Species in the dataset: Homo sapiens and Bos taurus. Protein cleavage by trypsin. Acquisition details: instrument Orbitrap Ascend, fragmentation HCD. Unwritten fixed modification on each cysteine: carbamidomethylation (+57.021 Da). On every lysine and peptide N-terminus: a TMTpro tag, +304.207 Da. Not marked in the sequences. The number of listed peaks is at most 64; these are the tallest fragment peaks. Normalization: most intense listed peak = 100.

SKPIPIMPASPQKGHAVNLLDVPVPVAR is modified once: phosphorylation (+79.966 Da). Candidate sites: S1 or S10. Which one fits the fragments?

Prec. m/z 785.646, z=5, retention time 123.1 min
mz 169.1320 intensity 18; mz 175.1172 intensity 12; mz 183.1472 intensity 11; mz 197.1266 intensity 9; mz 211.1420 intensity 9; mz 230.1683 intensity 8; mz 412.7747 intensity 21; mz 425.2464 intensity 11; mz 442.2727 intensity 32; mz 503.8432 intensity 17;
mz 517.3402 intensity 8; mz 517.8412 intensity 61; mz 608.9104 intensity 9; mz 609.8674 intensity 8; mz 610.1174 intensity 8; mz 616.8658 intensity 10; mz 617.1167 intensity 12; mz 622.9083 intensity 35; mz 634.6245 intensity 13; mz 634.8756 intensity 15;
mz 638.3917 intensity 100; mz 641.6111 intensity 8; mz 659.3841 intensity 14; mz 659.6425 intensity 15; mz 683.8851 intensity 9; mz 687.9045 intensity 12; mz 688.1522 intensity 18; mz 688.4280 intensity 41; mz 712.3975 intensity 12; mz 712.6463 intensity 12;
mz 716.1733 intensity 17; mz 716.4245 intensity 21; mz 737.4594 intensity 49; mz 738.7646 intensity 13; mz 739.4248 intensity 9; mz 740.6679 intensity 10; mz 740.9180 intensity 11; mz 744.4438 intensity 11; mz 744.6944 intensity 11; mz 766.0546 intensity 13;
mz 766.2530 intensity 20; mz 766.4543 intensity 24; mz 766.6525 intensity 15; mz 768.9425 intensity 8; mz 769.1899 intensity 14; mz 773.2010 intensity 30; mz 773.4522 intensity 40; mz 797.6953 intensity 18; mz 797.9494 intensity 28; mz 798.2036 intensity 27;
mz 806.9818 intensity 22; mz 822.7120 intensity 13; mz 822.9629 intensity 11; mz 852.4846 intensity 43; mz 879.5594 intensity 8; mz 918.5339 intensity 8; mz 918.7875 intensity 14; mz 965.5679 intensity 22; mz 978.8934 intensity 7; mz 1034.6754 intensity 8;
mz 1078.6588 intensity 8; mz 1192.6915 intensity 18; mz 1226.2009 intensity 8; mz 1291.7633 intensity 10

Result: site S10, SKPIPIMPAS(ph)PQKGHAVNLLDVPVPVAR. When tested against b(4) 2+ at 517.8412, b(6) 2+ at 622.9083 and b(7) 2+ at 688.4280, the placement at S10 holds and the placement at S1 does not.

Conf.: 99%
Annotation: 169.13 is internal-VP-CO | 175.12 is y(1) | 183.15 is internal-PI-CO | 197.13 is internal-VP | 211.14 is internal-PI | 412.77 is b(2) 2+ | 425.25 is y(4)-NH3 | 442.27 is y(4) | 517.84 is b(4) 2+ | 622.91 is b(6) 2+ | 638.39 is y(6) | 688.43 is b(7) 2+ | 737.46 is y(7) | 738.76 is y(18) 3+ | 766.05 is precursor-H3PO4 5+ | 766.25 is precursor-H3PO4 5+ 13C | 766.45 is precursor-H3PO4 5+ 13C2 | 766.65 is precursor-H3PO4 5+ 13C3 | 806.98 is b(10)-H3PO4 2+ | 852.48 is y(8) | 965.57 is y(9) | 1034.68 is b(4) | 1078.66 is y(10) | 1192.69 is y(11) | 1226.20 is y(21)-H3PO4 2+ | 1291.76 is y(12)